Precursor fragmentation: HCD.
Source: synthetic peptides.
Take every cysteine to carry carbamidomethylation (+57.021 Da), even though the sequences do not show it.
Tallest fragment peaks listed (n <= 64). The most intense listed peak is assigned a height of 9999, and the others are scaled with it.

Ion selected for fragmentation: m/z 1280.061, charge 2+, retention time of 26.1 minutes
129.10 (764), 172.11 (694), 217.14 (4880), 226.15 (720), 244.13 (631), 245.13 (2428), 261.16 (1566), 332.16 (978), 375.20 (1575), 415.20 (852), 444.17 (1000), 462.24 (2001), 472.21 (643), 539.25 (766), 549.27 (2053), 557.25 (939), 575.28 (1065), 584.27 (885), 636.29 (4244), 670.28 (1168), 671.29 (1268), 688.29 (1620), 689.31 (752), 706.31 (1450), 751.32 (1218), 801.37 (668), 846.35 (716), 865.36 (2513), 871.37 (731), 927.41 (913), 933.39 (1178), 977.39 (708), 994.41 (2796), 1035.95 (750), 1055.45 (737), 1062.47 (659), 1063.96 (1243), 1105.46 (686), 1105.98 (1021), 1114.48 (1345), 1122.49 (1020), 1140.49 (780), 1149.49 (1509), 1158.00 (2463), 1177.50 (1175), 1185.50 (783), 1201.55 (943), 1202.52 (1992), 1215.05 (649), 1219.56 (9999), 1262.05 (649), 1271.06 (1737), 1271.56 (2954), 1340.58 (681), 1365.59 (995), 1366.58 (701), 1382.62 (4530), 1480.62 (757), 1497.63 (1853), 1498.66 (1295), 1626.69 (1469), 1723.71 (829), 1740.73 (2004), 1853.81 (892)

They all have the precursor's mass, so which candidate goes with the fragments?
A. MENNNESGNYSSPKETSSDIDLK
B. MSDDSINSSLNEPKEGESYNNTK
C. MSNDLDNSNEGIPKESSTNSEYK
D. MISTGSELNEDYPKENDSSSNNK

D: MISTGSELNEDYPKENDSSSNNK. Count of matched b and y ions: 0 for A, 0 for B, 0 for C and 24 for D.

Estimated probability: 99%
Ions assigned: {"y2": 261.16, "y3": 375.20, "y5": 549.27, "y6": 636.29, "y7": 751.32, "y8": 865.36, "y9": 994.41, "y10": 1122.49, "y11": 1219.56, "y12": 1382.62, "y13": 1497.63, "y14": 1626.69, "y15": 1740.73, "y16": 1853.81, "y16^2": 927.41, "y19^2": 1063.96, "y20^2": 1114.48, "y21^2": 1158.00, "b2": 245.13, "b3": 332.16, "b7": 706.31, "b10": 1062.47, "b11": 1177.50, "b12": 1340.58, "y1-H2O": 129.10, "y2-NH3": 244.13, "y9-NH3": 977.39, "y10-NH3": 1105.46, "y11-H2O": 1201.55, "y11-NH3": 1202.52, "y12-NH3": 1365.59, "y13-NH3": 1480.62, "y15-NH3": 1723.71, "y19-NH3^2": 1055.45, "y20-NH3^2": 1105.98, "y21-NH3^2": 1149.49, "b4-H2O": 415.20, "b7-H2O": 688.29, "a2": 217.14, "p-H2O^2": 1271.06, "p-NH3^2": 1271.56, "internal PK": 226.15, "internal PKEND": 584.27}